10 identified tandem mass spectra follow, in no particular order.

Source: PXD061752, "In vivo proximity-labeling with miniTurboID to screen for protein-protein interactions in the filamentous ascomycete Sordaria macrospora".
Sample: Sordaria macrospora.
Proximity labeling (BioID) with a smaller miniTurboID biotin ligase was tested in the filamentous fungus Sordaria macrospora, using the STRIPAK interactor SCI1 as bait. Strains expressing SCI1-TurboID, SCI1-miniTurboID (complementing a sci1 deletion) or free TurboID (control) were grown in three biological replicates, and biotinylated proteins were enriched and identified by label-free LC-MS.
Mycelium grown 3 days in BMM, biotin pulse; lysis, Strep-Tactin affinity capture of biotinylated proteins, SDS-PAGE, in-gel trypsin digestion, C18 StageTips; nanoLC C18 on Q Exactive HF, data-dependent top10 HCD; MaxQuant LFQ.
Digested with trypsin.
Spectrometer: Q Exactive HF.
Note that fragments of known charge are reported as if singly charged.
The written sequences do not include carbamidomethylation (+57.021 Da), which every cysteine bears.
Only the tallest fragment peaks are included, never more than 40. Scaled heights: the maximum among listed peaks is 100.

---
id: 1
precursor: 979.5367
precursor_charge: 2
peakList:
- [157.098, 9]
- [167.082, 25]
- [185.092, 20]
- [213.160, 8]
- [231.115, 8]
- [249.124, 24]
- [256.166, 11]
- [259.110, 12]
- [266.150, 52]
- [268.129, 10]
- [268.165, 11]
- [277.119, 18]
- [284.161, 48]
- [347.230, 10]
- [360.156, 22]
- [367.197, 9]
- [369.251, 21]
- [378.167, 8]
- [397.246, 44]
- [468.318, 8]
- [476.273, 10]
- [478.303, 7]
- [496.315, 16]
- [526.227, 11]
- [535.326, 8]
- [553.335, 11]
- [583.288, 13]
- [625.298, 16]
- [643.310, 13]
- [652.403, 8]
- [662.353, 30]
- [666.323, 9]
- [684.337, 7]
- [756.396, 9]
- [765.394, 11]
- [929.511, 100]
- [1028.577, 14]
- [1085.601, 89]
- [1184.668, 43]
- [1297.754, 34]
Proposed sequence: EFTPSVLVGVPAVWETVK
Est. probability: 0.99
Calculated mass: 1957.0561 Da
Annotation: 157.098 (int VG) | 167.082 (int PS-H2O) | 185.092 (int PS) | 213.160 (int VL) | 249.124 (a2) | 256.166 (int VGV) | 259.110 (b2-H2O) | 266.150 (int PSV-H2O) | 268.165 (int VPA) | 277.119 (b2) | 284.161 (int PSV) | 347.230 (y3) | 360.156 (b3-H2O) | 369.251 (int VLVG) | 378.167 (b3) | 397.246 (int PSVL) | 476.273 (y4) | 496.315 (int PSVLV) | 553.335 (int PSVLVG) | 583.288 (int PAVWE) | 643.310 (b6-H2O) | 662.353 (y5) | 684.337 (int PAVWET) | 756.396 (b7-H2O) | 929.511 (y8) | 1028.577 (y9) | 1085.601 (y10) | 1184.668 (y11) | 1297.754 (y12)

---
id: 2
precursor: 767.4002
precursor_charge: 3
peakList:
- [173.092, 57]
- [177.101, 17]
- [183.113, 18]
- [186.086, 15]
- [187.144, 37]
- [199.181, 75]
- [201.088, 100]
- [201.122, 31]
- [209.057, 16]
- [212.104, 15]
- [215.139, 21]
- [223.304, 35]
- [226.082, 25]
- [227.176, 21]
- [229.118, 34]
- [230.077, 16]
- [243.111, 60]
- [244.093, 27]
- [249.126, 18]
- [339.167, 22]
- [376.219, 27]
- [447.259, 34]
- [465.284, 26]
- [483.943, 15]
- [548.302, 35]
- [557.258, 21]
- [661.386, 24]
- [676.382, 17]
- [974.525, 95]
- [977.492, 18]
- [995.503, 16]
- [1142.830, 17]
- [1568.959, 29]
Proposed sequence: AEENLLAENQTIANQLTATQK
Est. probability: 0.90
Calculated mass: 2299.1656 Da
Annotation: 173.092 (a2) | 201.088 (b2) | 376.219 (y3) | 447.259 (y4) | 548.302 (y5) | 557.258 (b5) | 661.386 (y6) | 974.525 (y9)

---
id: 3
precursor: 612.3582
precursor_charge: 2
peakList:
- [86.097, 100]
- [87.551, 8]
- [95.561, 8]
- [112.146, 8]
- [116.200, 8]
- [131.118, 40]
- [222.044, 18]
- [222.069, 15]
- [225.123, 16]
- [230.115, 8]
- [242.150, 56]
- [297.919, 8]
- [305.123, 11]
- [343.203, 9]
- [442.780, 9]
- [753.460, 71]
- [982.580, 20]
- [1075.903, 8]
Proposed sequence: LQTQPPGTILR
Est. probability: 0.90
Calculated mass: 1222.7034 Da
Annotation: 86.097 (L/I immonium) | 225.123 (b2-NH3) | 230.115 (int QT) | 242.150 (b2) | 343.203 (b3) | 753.460 (y7) | 982.580 (y9)

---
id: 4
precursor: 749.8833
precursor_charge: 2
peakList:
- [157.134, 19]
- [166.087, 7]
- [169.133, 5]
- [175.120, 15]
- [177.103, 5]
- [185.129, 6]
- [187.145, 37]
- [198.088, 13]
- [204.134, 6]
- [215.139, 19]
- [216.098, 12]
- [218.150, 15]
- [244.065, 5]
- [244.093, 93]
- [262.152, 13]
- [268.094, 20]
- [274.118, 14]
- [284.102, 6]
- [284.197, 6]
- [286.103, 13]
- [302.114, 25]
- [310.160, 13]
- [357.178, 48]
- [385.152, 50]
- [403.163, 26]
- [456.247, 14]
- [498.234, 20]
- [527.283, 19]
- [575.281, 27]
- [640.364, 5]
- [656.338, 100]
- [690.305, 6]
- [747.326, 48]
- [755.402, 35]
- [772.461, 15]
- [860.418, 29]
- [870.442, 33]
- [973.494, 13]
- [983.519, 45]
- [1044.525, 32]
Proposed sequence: DWTIIDVPPGTER
Est. probability: 0.99
Calculated mass: 1497.7464 Da
Annotation: 175.120 (y1) | 274.118 (a2) | 284.102 (b2-H2O) | 302.114 (b2) | 385.152 (b3-H2O) | 403.163 (b3) | 498.234 (b4-H2O) | 656.338 (y6) | 755.402 (y7) | 870.442 (y8) | 983.519 (y9)

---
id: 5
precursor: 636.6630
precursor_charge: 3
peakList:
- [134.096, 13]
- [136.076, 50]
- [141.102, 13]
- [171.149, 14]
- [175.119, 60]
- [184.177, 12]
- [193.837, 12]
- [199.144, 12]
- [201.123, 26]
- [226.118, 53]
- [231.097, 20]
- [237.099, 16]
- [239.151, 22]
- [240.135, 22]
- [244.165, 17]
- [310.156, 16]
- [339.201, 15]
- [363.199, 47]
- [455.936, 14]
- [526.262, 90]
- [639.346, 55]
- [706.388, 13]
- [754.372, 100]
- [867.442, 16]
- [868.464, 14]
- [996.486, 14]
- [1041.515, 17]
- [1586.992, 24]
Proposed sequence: KQPQLSETEIDIYTSR
Est. probability: 0.90
Calculated mass: 1906.9636 Da
Annotation: 136.076 (Y immonium) | 175.119 (y1) | 201.123 (int LS) | 226.118 (int QP) | 231.097 (int ET) | 239.151 (b2-H2O) | 240.135 (b2-NH3) | 339.201 (int PQL) | 363.199 (y3) | 526.262 (y4) | 639.346 (y5) | 754.372 (y6) | 996.486 (y8) | 1041.515 (b9)

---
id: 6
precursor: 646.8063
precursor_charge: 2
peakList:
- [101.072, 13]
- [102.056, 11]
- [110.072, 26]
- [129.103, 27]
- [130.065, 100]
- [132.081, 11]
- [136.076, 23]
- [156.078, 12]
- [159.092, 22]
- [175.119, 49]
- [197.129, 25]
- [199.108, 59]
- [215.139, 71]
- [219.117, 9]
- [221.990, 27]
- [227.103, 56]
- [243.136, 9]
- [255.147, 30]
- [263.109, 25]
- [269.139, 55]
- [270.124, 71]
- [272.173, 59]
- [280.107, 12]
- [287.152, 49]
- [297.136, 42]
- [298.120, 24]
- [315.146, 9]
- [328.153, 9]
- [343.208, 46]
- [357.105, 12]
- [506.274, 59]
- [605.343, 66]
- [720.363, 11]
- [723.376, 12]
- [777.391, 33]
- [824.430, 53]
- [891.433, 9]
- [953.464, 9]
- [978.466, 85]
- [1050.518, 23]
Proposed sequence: QWSNGDVYAPR
Est. probability: 0.99
Calculated mass: 1291.5945 Da
Annotation: 101.072 (a1) | 136.076 (Y immonium) | 159.092 (W immonium) | 175.119 (y1) | 255.147 (y2-NH3) | 272.173 (y2) | 287.152 (a2) | 297.136 (b2-H2O) | 298.120 (b2-NH3) | 315.146 (b2) | 343.208 (y3) | 506.274 (y4) | 605.343 (y5) | 720.363 (y6) | 777.391 (y7) | 891.433 (y8) | 978.466 (y9)

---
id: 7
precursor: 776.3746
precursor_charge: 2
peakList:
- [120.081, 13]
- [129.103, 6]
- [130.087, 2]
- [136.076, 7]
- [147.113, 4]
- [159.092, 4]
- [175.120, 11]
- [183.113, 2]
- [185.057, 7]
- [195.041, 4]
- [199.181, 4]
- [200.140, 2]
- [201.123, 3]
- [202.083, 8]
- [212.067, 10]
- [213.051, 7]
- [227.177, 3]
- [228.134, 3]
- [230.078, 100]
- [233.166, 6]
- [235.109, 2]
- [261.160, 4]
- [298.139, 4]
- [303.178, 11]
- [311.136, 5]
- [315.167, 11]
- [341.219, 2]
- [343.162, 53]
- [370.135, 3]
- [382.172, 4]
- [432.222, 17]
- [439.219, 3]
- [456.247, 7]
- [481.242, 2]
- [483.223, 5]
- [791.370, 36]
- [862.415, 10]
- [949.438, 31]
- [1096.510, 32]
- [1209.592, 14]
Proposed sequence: DNILFSAPFDEQR
Est. probability: 0.99
Calculated mass: 1550.7365 Da
Annotation: 120.081 (F immonium) | 175.120 (y1) | 199.181 (int IL-CO) | 200.140 (int NI-CO) | 202.083 (a2) | 212.067 (b2-H2O) | 213.051 (b2-NH3) | 227.177 (int IL) | 228.134 (int NI) | 230.078 (b2) | 233.166 (int LF-CO) | 235.109 (int FS) | 261.160 (int LF) | 303.178 (y2) | 315.167 (a3) | 341.219 (int NIL) | 343.162 (b3) | 432.222 (y3) | 439.219 (b4-NH3) | 456.247 (b4) | 791.370 (y6) | 862.415 (y7) | 949.438 (y8) | 1096.510 (y9) | 1209.592 (y10)

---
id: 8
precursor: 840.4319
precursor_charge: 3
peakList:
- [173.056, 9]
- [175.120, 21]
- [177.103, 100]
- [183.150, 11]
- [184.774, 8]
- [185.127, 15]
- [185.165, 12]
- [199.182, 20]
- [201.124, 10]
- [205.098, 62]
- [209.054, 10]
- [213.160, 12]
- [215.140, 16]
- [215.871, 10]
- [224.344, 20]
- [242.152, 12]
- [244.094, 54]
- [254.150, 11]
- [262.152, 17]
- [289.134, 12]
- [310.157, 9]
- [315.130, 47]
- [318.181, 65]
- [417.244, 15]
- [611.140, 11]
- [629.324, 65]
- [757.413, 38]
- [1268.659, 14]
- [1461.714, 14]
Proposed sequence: GFIAGDAAIEIFGQSGLDKPDLER
Est. probability: 0.90
Calculated mass: 2518.2704 Da
Annotation: 173.056 (int GD) | 175.120 (y1) | 177.103 (a2) | 185.127 (int IA) | 205.098 (b2) | 242.152 (int IAG) | 244.094 (int AGD) | 315.130 (int AGDA) | 318.181 (b3) | 417.244 (y3) | 629.324 (y5) | 757.413 (y6) | 1461.714 (y13)

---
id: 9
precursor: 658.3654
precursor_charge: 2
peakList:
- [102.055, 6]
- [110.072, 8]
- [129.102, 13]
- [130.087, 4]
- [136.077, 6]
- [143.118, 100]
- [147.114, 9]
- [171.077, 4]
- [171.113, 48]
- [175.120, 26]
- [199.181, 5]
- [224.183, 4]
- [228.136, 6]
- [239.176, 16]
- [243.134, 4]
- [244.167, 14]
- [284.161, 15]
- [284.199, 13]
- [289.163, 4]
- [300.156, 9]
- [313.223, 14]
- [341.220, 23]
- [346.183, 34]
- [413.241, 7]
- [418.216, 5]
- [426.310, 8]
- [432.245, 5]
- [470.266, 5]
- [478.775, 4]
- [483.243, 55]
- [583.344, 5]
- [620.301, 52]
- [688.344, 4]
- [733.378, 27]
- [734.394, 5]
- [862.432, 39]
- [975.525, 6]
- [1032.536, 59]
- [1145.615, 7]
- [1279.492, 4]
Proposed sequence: GIIGLEIHHGNR
Est. probability: 0.99
Calculated mass: 1314.7157 Da
Annotation: 102.055 (E immonium) | 110.072 (H immonium) | 143.118 (a2) | 171.113 (b2) | 175.120 (y1) | 243.134 (int LE) | 284.199 (b3) | 289.163 (y2) | 300.156 (int GLE) | 313.223 (a4) | 341.220 (b4) | 346.183 (y3) | 413.241 (int IGLE) | 483.243 (y4) | 583.344 (b6) | 620.301 (y5) | 733.378 (y6) | 862.432 (y7) | 975.525 (y8) | 1032.536 (y9) | 1145.615 (y10)

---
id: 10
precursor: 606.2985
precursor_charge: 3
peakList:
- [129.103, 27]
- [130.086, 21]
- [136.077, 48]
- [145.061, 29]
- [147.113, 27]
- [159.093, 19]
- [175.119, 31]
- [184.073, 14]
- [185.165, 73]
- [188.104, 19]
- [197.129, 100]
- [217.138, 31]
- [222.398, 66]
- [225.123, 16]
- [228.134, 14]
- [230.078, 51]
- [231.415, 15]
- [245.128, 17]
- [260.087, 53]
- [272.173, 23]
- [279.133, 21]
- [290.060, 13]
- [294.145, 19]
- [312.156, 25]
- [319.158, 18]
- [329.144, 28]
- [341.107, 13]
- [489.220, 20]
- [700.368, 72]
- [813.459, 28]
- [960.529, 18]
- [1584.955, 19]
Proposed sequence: (-17.03)-QLSGDTGNTFIGQRPDK
Est. probability: 0.90
Calculated mass: 1815.8751 Da
Annotation: 129.103 (y1-H2O) | 130.086 (y1-NH3) | 147.113 (y1) | 197.129 (a2) | 225.123 (b2) | 260.087 (int SGD) | 294.145 (b3-H2O) | 312.156 (b3) | 700.368 (y6) | 813.459 (y7) | 960.529 (y8)